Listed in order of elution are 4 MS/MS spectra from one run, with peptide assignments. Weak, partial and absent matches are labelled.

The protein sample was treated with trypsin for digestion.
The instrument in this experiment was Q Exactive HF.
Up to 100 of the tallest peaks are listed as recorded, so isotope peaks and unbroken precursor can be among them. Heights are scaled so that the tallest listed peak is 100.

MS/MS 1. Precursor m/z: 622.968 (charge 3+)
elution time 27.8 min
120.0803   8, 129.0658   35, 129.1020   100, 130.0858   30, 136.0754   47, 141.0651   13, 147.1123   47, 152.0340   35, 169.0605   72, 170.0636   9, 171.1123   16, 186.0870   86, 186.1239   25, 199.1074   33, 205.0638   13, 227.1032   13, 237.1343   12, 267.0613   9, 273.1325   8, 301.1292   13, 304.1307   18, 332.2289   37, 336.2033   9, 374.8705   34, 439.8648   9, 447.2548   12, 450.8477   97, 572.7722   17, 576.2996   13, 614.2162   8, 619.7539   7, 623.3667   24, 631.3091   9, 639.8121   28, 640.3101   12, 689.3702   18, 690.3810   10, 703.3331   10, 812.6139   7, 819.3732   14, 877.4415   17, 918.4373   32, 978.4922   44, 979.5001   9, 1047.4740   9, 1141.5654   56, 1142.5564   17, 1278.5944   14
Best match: GQTCVVHYTGMLEDGKK with an M+1 precursor
P(correct): 99%
Assignments:
- y1, 147.1123
- y3, 332.2289
- y4, 447.2548
- y5, 576.2996
- y8, 877.4415
- y9, 978.4922
- y10, 1141.5654
- y11 2+, 639.8121
- b2, 186.0870
- y1-H2O, 129.1020
- y1-NH3, 130.0858
- b2-NH3, 169.0605
- int GK, 186.1239
- int TC, 205.0638
- int VH, 237.1343
- int HY-CO, 273.1325
- int HY, 301.1292
- int TCV, 304.1307
- int VVH, 336.2033
- imm. Y, 136.0754
- b2-NH3 13C, 170.0636
- y11 2+ 13C, 640.3101
- y9 13C, 979.5001

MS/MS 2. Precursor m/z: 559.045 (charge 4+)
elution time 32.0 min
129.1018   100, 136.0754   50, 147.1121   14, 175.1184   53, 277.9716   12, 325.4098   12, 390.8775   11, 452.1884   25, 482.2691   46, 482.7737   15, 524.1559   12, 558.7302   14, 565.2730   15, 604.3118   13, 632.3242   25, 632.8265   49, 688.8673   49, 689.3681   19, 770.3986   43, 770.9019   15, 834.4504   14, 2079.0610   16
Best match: HENAIKYLGQDYEQLRVR with an M+1 precursor
P(correct): 90%
Assignments:
- y1, 175.1184
- y7 2+, 482.2691
- y10 2+, 632.3242
- y11 2+, 688.8673
- y12 2+, 770.3986
- y13 2+, 834.4504
- b4, 452.1884
- b5, 565.2730
- imm. Y, 136.0754
- y7 2+ 13C, 482.7737
- y10 2+ 13C, 632.8265
- y11 2+ 13C, 689.3681
- y12 2+ 13C, 770.9019

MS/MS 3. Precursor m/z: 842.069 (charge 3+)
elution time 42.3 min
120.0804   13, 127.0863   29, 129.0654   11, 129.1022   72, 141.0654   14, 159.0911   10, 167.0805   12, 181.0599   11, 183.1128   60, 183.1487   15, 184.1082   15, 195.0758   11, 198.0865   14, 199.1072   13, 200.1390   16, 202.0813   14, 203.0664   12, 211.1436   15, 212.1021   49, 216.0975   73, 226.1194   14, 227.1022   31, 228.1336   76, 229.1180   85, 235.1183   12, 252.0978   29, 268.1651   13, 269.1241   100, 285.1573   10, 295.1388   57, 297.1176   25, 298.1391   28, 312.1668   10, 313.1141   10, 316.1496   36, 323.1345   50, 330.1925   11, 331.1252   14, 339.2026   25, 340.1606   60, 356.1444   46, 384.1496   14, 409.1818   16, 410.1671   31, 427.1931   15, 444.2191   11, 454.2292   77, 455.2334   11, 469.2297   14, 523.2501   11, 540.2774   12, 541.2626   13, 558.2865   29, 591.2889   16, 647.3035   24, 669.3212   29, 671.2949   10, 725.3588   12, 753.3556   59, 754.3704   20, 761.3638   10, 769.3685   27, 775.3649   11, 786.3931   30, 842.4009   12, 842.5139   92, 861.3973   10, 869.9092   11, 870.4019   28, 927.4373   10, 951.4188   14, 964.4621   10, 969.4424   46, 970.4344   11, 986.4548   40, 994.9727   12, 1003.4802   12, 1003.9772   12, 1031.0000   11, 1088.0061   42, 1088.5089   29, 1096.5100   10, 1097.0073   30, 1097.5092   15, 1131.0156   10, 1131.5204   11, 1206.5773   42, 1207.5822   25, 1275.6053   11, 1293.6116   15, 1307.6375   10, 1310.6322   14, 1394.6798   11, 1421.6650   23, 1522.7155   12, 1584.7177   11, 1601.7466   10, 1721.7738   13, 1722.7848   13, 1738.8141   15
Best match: [+26.0157]-QGGASQSDKTPEELFHPLGADSQV
P(correct): 40%
Assignments:
- y8, 786.3931
- b2, 212.1021
- b3, 269.1241
- b4, 340.1606
- b5, 427.1931
- b10, 986.4548
- b13 2+, 671.2949
- b15, 1601.7466
- b16, 1738.8141
- b16 2+, 869.9092
- b19 2+, 1003.4802
- b21 2+, 1096.5100
- y2-H2O, 228.1336
- y2-NH3, 229.1180
- y3-NH3, 316.1496
- y8-NH3, 769.3685
- y14-NH3 2+, 761.3638
- b2-NH3, 195.0758
- b3-NH3, 252.0978
- b4-NH3, 323.1345
- b5-H2O, 409.1818
- b5-NH3, 410.1671
- b10-NH3, 969.4424
- b15-NH3, 1584.7177
- b16-NH3, 1721.7738
- b16-NH3 2+, 861.3973
- b19-NH3 2+, 994.9727
- b21-NH3 2+, 1088.0061
- b22-H2O 2+, 1131.0156
- a1, 127.0863
- a2, 184.1082
- a4, 312.1668
- int GAS-H2O, 198.0865
- int GAS, 216.0975
- int PLG, 268.1651
- int QSD-H2O, 313.1141
- int QSD, 331.1252
- int PLGA, 339.2026
- int PEE, 356.1444
- int PLGAD, 454.2292
- int PEEL, 469.2297
- int PLGADS, 541.2626
- int PEELFH, 753.3556
- imm. F, 120.0804
- int PLGAD 13C, 455.2334
- b19 2+ 13C, 1003.9772
- b21-NH3 2+ 13C, 1088.5089
- b22-H2O 2+ 13C, 1131.5204
- b16-NH3 13C, 1722.7848

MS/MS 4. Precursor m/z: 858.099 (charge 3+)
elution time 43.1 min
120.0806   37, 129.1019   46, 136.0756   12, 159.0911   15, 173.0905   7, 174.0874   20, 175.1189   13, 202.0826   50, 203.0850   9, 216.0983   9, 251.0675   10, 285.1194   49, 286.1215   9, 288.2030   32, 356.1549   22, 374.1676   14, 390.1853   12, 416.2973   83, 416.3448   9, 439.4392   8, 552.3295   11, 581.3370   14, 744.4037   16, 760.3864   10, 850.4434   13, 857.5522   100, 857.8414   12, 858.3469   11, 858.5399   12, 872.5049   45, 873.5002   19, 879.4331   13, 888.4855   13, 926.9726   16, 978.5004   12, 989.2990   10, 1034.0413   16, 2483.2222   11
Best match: GSTAGGCRNYPATFWVNPQFKIR with an M+2 precursor
P(correct): 55%
Assignments:
- y1, 175.1189
- y2, 288.2030
- y3, 416.2973
- b5, 374.1676
- b5-H2O, 356.1549
- imm. F, 120.0806
- imm. Y, 136.0756
- imm. W, 159.0911